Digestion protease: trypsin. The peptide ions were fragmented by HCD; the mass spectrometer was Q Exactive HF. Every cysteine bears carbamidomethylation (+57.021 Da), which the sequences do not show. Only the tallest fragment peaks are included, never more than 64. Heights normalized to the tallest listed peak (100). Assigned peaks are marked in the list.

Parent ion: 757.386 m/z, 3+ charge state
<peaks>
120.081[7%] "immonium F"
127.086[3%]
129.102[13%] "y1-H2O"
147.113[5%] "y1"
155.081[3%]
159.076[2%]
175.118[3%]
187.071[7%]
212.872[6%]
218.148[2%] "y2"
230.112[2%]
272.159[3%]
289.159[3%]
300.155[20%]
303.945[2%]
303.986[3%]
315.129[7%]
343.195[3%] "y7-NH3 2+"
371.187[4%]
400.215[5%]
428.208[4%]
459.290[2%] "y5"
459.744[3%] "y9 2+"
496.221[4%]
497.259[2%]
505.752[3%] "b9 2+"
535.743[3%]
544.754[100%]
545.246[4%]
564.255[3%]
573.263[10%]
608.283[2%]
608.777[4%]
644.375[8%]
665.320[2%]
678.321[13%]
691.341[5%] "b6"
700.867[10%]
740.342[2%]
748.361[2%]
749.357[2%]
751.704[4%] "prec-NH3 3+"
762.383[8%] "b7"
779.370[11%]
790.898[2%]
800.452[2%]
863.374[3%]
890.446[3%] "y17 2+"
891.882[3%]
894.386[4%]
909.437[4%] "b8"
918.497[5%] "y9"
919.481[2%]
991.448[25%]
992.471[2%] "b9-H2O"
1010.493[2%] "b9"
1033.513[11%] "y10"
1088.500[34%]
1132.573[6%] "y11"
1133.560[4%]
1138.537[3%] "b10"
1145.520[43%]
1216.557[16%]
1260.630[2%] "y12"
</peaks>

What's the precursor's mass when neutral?
Neutral mass = 3 × (m/z − 1.00728) = 2269.136 Da.

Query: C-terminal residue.
K = lysine.

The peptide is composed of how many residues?
Its length is 21 residues.

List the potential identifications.
1) KTCTTVAFTQVN(deam)SEDKGALAK (secure)

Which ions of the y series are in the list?
y1, y2, y5, y9, y10, y11, y12 and y17.

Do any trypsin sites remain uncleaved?
Count: 2. Location: after K1 and K16.

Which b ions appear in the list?
b6, b7, b8, b9 and b10.